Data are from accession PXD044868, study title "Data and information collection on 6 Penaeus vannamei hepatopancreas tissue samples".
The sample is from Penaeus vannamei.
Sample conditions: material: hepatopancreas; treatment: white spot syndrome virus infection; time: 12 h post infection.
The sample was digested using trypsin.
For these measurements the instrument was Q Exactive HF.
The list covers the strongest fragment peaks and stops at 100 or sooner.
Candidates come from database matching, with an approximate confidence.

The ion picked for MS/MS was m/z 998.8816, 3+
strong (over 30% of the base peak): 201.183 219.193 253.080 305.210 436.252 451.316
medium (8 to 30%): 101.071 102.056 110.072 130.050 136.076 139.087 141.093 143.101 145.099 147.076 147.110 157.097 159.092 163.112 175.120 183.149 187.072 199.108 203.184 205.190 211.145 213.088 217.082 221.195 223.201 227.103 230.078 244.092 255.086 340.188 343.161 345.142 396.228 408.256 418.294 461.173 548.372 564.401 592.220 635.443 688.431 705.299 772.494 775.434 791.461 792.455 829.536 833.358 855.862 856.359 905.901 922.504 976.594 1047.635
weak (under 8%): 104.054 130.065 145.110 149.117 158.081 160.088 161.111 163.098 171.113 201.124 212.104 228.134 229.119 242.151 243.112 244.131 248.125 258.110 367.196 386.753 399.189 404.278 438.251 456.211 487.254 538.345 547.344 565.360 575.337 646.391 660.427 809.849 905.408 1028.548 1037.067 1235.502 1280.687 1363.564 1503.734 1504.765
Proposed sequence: [iTRAQ8plex]-MPLEFPTAEGLTDQLAFGHALK[iTRAQ8plex]
ID confidence: very strong
Other possibilities: none
Formula: C123[13C]14H216N32[15N]2O38S; Precursor error: +2.8 ppm; Cleavages seen: 11 of 21; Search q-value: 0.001; From protein: Transgelin (C7M84_003918, A0A423TLY4); Protein positions: 69-90; Observed mass: 2993.623 Da
Fragment annotation: 101.071 is immonium Q, 102.056 is immonium E, 104.054 is immonium M, 110.072 is immonium H, 258.110 is internal AEG, 340.188 is internal PLE, 345.142 is internal TDQ, 386.753 is y4^2+, 399.189 is internal PTAE, 408.256 is a1, 436.252 is b1, 451.316 is y1, 456.211 is internal PTAEG, 487.254 is internal PLEF, 564.401 is y2, 635.443 is y3, 646.391 is b3, 772.494 is y4, 775.434 is b4, 829.536 is y5, 922.504 is b5, 976.594 is y6, 1028.548 is y17-17^2+, 1037.067 is y17^2+, 1047.635 is y7